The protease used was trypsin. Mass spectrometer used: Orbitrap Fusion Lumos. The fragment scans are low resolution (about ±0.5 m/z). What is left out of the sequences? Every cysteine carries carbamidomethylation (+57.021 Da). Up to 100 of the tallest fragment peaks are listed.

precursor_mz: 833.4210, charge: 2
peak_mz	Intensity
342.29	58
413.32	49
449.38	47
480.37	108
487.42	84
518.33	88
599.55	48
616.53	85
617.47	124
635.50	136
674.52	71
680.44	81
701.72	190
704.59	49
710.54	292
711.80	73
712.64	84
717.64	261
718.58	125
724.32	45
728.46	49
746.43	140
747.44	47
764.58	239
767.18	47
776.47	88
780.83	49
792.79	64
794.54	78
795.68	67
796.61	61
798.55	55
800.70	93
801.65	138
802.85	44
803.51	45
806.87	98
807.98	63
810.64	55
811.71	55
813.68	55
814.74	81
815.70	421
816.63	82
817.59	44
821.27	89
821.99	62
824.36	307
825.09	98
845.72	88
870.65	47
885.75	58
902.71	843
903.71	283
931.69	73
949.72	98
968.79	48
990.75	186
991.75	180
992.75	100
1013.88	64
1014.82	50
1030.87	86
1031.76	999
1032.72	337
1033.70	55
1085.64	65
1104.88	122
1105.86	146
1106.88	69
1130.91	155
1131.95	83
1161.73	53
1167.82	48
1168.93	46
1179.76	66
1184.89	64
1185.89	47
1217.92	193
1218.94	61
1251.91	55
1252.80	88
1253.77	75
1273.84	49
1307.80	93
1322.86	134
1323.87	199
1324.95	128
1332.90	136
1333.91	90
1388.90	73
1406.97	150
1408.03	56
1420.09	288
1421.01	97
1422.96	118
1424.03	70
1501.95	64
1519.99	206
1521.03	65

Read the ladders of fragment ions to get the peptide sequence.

Neutral mass 1664.827 Da (precursor m/z 833.4210, 2+).

y-ion ladder, read starting at the C-terminus, from H2O plus a proton (19.018):
y(n) 487.42: +468.40 = an open gap
y(n) 616.53: +129.11 = E
y(n) 717.64: +101.11 = T
y(n) 845.72: +128.08 = K/Q
y(n) 902.71: +56.99 = G
y(n) 1031.76: +129.05 = E
y(n) 1130.91: +99.15 = V
y(n) 1217.92: +87.01 = S
y(n) 1332.90: +114.98 = D
Interval from the last y ion to the full peptide (MH+): 332.93 = possibly F + W, or M(+15.99) + W

The b ions, taken from the N-terminus, build up from a proton (1.007):
b(n) 449.38: +448.37 = an open gap
b(n) 635.50: +186.12 = possibly W, or A + D, or E + G, or S + V
b(n) 764.58: +129.08 = E
b(n) 949.72: +185.14 = possibly A + N, or G + K/Q
b(n) 1179.76: +230.04 = possibly D + D, or E + T, or M + V
b(n) 1307.80: +128.04 = K/Q
b(n) 1406.97: +99.17 = V
b(n) 1519.99: +113.02 = L/I
Last b ion to MH+ minus water: 127.83 = K/Q

Together the steps give [gap 332.93]DSVEG(K/Q)TE(K/Q)VL(K/Q), with each open stretch written as its mass. Each L may be isoleucine.

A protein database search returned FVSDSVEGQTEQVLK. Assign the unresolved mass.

332.93 = FVS (calculated 333.169)
Its calculated mass is 1664.826 Da, and the precursor gives 1664.827.

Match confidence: high, 99%
Fragment assignments: {"1031.76": "y9", "902.71": "y8", "1032.72": "y9+i", "824.36": "parent-H2O²⁺", "710.54": "y13²⁺", "903.71": "y8+i", "717.64": "y6", "764.58": "b7", "1519.99": "b14", "1217.92": "y11", "701.72": "y13-H2O²⁺", "1130.91": "y10", "1406.97": "b13", "1332.90": "y12", "635.50": "b6", "718.58": "y6+i", "617.47": "b6-H2O", "949.72": "b9", "1307.80": "b12", "1333.91": "y12+i", "845.72": "y7", "616.53": "y5", "487.42": "y4", "1131.95": "y10+i", "1388.90": "b13-H2O", "931.69": "b9-H2O", "1179.76": "b11", "1521.03": "b14+i", "1218.94": "y11+i", "885.75": "y8-NH3", "1408.03": "b13+i", "1161.73": "b11-H2O", "599.55": "y5-NH3", "449.38": "b4", "803.51": "b8-H2O"}